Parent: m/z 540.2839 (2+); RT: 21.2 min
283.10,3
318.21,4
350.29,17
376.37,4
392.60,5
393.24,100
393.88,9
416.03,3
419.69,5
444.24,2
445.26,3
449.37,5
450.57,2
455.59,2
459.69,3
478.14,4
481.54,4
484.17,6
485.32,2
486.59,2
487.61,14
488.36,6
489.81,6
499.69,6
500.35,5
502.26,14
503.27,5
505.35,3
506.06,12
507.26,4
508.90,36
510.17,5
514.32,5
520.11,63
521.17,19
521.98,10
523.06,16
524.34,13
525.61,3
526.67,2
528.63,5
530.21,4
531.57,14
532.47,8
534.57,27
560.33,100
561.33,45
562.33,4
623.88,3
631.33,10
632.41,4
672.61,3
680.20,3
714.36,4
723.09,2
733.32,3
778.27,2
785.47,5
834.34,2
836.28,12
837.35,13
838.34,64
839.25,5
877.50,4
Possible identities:
- TTDMAPSK(tmt): 98%
PTMs: a TMT 6/10/11-plex tag on K8
Elemental formula: C42[13C]4H79N10[15N]O16S
Theoretical neutral mass: 1078.5532 Da
Precursor error: +0.1 ppm
Explained intensity: 37%
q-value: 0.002
Source protein: Microtubule-associated protein 4 (MAP4, P27816)
Residues: 247-254
Protein's organism: Homo sapiens
Order taken from the database: P6-S7
Assignments:
b3 318.21
y1 376.37
y2-H2O 445.26
b5-H2O 502.26
b5-H2O isotope 503.27
b5 520.11
b5 isotope 521.17
precursor-H2O^2+ 531.57
y3 560.33
y3 isotope 561.33
y4 631.33
y4 isotope 632.41
y6 877.50

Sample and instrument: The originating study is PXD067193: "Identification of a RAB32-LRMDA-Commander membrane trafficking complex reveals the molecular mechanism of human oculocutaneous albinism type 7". Biological source: Homo sapiens. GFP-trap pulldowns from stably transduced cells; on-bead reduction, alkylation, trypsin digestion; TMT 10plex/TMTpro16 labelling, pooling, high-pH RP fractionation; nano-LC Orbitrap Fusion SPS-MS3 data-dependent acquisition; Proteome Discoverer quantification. Conditions of this sample: material: GFP-trap pulldown from cultured cells; treatment: GFP-trap pull-down; method: TMT 10plex, high-pH fractionated, SPS-MS3, Proteome Discoverer result file. Protease: trypsin. The technique used to fragment the peptides was CID. Fragment tolerance: 0.5 m/z.